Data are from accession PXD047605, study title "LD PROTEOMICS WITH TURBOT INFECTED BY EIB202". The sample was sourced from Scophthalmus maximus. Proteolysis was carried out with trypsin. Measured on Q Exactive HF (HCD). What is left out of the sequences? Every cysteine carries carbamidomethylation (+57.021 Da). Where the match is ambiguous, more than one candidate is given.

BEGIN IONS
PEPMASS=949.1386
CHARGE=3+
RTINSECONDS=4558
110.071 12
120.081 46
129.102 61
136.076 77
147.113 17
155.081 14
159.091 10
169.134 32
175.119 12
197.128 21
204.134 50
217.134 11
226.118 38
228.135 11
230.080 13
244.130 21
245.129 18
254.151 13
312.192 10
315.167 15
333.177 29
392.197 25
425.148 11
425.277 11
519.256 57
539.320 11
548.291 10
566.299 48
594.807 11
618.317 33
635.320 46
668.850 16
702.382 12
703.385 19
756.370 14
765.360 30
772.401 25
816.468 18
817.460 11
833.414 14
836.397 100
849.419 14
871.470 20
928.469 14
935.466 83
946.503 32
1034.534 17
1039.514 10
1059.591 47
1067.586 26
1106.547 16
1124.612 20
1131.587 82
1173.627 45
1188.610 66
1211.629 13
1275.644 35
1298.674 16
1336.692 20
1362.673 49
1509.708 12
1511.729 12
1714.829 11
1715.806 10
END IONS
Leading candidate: DKPFFPTLINYM[Oxidation]SSGPVVAM[Oxidation]VWEGK [99%]
Modified residues: oxidation on M12 and oxidation on M20; Elemental formula: C132H197N29O37S2; Theoretical neutral mass: 2844.3867 Da; Matched intensity: 88%; Bond coverage: 19 of 24; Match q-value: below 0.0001; Precursor neutral mass: 2844.394 Da; Order not shown by the fragments: D1-K2, P3-F5, P6-T7, M20-V21
Peak labels:
* 120.081 = imm F
* 129.102 = y1-H2O
* 136.076 = imm Y
* 147.113 = y1
* 155.081 = GP internal
* 159.091 = imm W
* 169.134 = PV-CO internal
* 197.128 = PV internal
* 204.134 = y2
* 217.134 = PF-CO internal
* 226.118 = b2-H2O
* 228.135 = IN internal
* 244.130 = b2
* 245.129 = PF internal
* 254.151 = GPV internal
* 312.192 = PTL internal
* 315.167 = y3-H2O
* 333.177 = y3
* 392.197 = PFF internal
* 425.148 = NYM[Oxidation] internal
* 425.277 = PTLI internal
* 519.256 = y4
* 539.320 = PTLIN internal
* 566.299 = y10²⁺
* 594.807 = y11²⁺
* 635.320 = b5
* 668.850 = b11²⁺
* 702.382 = PTLINY internal
* 703.385 = PFFPTL internal
* 765.360 = y6
* 772.401 = y7-CH4SO
* 833.414 = b7
* 836.397 = y7
* 871.470 = y8-CH4SO
* 935.466 = y8
* 946.503 = b8
* 1034.534 = y9
* 1059.591 = b9
* 1067.586 = y10-CH4SO
* 1124.612 = y11-CH4SO
* 1131.587 = y10
* 1173.627 = b10
* 1188.610 = y11
* 1275.644 = y12
* 1298.674 = y13-CH4SO
* 1336.692 = b11
* 1362.673 = y13
* 1509.708 = y14
* 1714.829 = b15